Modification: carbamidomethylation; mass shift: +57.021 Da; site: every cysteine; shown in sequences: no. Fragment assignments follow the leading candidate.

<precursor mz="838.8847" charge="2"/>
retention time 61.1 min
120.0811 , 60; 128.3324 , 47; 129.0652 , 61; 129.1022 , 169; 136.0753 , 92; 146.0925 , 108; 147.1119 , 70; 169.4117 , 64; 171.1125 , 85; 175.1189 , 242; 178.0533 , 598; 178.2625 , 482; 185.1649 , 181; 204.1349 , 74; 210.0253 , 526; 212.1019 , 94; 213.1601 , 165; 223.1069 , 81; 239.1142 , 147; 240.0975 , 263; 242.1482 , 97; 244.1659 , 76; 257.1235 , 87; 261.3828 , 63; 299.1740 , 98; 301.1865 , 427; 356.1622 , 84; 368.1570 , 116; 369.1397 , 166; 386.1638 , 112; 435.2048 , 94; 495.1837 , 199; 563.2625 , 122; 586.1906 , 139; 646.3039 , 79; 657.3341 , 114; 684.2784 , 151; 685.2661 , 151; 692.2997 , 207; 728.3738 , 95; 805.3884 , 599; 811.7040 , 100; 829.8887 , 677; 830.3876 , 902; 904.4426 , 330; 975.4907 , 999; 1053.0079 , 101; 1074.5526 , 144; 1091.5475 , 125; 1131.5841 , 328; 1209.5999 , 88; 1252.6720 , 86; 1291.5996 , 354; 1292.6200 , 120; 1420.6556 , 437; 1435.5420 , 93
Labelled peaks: 171.1125 internal-VA; 175.1189 y1; 185.1649 internal-VL-CO; 213.1601 internal-VL; 239.1142 b2-H2O; 240.0975 b2-NH3; 257.1235 b2; 368.1570 b3-H2O; 369.1397 b3-NH3; 386.1638 b3; 435.2048 y3; 563.2625 y4; 586.1906 b5-NH3; 646.3039 y11(2+); 684.2784 b6-H2O; 685.2661 b6-NH3; 692.2997 y5; 805.3884 y6; 829.8887 precursor-H2O(2+); 830.3876 precursor-NH3(2+); 904.4426 y7; 975.4907 y8; 1074.5526 y9; 1131.5841 y10; 1291.5996 y11; 1420.6556 y12
Call: QQECGVAVLEQMER
Posterior probability: 0.90
PTMs: only the fixed ones
Monoisotopic mass: 1675.7658 Da
Mass error: -6.5 ppm
Share of listed intensity explained: 62%
Bond coverage: 11 of 13
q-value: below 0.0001
Precursor neutral mass: 1675.755 Da

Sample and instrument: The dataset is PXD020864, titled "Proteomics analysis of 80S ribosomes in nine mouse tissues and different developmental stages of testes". The biological material was derived from Mus musculus. Sample conditions: material: kidney; time: adult; extract: 80S ribosome (monosome) proteins. Protein digestion was performed with trypsin. The measurements used Orbitrap Fusion Lumos as the mass spectrometer and HCD for fragmentation.